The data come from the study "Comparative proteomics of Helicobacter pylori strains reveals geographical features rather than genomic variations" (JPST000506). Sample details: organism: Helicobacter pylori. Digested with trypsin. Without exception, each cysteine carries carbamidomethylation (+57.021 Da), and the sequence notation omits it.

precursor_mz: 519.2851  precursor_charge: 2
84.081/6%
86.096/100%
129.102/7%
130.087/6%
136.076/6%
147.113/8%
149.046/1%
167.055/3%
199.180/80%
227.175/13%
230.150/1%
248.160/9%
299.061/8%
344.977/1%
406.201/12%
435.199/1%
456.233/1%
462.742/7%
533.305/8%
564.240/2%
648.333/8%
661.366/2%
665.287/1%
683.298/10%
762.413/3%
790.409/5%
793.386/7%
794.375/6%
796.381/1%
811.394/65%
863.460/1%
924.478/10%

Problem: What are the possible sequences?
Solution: LIYDRETK
Chance of being right: 99%
Runners-up: none

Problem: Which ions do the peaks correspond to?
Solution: y1 = 147.113 | y2 = 248.160 | y4 = 533.305 | y5 = 648.333 | y6 = 811.394 | y6^2 = 406.201 | y7 = 924.478 | y7^2 = 462.742 | b2 = 227.175 | b5 = 661.366 | b6 = 790.409 | y1-18 = 129.102 | y1-17 = 130.087 | y2-18 = 230.150 | y6-18 = 793.386 | y6-17 = 794.375 | a2 = 199.180 | a6 = 762.413 | int(YDR) = 435.199 | int(YDRE) = 564.240 | immonium K-17 = 84.081 | immonium L/I = 86.096 | immonium Y = 136.076

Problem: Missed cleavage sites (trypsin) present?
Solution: 1 found, after R5.

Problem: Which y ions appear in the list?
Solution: y1, y2, y4, y5, y6 and y7.

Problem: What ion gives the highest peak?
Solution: At m/z 86.096 the ion is immonium L/I, which denotes the immonium ion of leucine or isoleucine.

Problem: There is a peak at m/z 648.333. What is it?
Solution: It is y5 at m/z 648.333: the last 5 residues (DRETK), charge 1+.